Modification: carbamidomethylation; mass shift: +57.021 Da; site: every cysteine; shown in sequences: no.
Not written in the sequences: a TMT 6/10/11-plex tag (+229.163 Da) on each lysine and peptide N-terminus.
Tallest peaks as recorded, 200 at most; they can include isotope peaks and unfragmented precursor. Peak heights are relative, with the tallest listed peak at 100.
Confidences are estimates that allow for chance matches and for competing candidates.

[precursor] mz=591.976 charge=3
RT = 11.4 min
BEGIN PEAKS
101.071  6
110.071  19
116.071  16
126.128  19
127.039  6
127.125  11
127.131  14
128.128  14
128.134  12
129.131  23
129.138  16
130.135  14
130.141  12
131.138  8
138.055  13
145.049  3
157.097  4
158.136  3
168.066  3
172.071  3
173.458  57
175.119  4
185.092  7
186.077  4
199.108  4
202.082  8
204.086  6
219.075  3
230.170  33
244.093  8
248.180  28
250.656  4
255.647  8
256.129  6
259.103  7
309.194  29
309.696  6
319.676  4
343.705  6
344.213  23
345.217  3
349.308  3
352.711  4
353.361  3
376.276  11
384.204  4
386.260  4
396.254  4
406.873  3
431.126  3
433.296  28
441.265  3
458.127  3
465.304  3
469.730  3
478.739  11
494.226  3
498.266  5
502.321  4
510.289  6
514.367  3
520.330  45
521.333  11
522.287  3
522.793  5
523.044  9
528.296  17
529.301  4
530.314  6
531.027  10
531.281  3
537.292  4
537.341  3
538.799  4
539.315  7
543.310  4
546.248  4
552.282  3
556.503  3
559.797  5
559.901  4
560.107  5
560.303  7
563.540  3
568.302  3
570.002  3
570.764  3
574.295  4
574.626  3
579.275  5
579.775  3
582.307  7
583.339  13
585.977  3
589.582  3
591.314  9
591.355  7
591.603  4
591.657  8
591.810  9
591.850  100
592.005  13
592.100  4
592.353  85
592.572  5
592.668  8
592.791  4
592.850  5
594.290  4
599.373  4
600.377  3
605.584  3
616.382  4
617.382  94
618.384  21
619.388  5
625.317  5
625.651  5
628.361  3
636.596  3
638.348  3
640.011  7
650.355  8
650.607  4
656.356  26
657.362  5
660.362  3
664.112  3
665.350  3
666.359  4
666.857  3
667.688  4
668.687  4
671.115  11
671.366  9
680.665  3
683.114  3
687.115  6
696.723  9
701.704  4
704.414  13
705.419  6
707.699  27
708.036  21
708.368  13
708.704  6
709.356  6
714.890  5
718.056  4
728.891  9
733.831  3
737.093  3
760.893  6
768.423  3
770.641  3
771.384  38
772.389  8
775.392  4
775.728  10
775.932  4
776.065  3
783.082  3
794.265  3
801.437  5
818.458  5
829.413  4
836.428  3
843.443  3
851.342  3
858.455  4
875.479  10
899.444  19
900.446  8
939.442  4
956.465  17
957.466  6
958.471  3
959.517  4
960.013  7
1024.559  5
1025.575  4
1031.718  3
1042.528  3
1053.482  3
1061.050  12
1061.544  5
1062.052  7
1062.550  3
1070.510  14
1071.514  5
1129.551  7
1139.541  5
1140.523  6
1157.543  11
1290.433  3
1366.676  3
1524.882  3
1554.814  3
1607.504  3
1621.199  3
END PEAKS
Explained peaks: 376.276 is y1 +K | 433.296 is y2 +G | 520.330 is y3 +S | 617.382 is y4 +P | 309.194 is y4^2 | 704.414 is y5 +S | 352.711 is y5^2 | 818.458 is y6 +N | 875.479 is y7 +G | 344.213 is b1 +N | 441.265 is b2 +P | 528.296 is b3 +S | 656.356 is b4 +Q | 771.384 is b5 +D | 899.444 is b6 +Q | 956.465 is b7 +G | 1070.510 is b8 +N | 1157.543 is b9 +S | 502.321 is y3-H2O | 599.373 is y4-H2O | 343.705 is y5-H2O^2 | 801.437 is y6-NH3 | 858.455 is y7-NH3 | 510.289 is b3-H2O | 638.348 is b4-H2O | 939.442 is b7-NH3 | 1053.482 is b8-NH3 | 628.361 is a4 | 1129.551 is a9 | 585.977 is prec-H2O^3 | 157.097 is int(PS-CO) | 172.071 is int(GN) | 185.092 is int(PS) | 202.082 is int(NS) | 244.093 is int(QD) | 259.103 is int(GNS) | 101.071 is imm Q | 230.170 is intact tag | 126.128 is tag reporter | 127.125 is tag reporter | 127.131 is tag reporter | 128.128 is tag reporter | 128.134 is tag reporter | 129.131 is tag reporter | 129.138 is tag reporter | 130.135 is tag reporter | 130.141 is tag reporter | 131.138 is tag reporter | 309.696 is y4^2 M+1 | 345.217 is b1 M+1 | 521.333 is y3 M+1 | 529.301 is b3 M+1 | 600.377 is y4-H2O M+1 | 618.384 is y4 M+1 | 619.388 is y4 M+2 | 657.362 is b4 M+1 | 705.419 is y5 M+1 | 772.389 is b5 M+1 | 900.446 is b6 M+1 | 957.466 is b7 M+1 | 958.471 is b7 M+2 | 1071.514 is b8 M+1
Interpretation: NPSQDQGNSPSGK [very high, 99%]
Formula: C67[13C]8H122N20[15N]2O27
Intensity explained: 44%
Bond coverage: 12 of 12
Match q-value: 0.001
Precursor neutral mass: 1772.906 Da
Cleavage: one end was not made by the enzyme
Residues the ladder does not order: none

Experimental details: Sample species: Homo sapiens. Conditions of this sample: material: sperm from semen; clinical group: normal. Enzymatic digestion was performed using trypsin. Mass spectrometer Orbitrap Fusion, fragmentation HCD.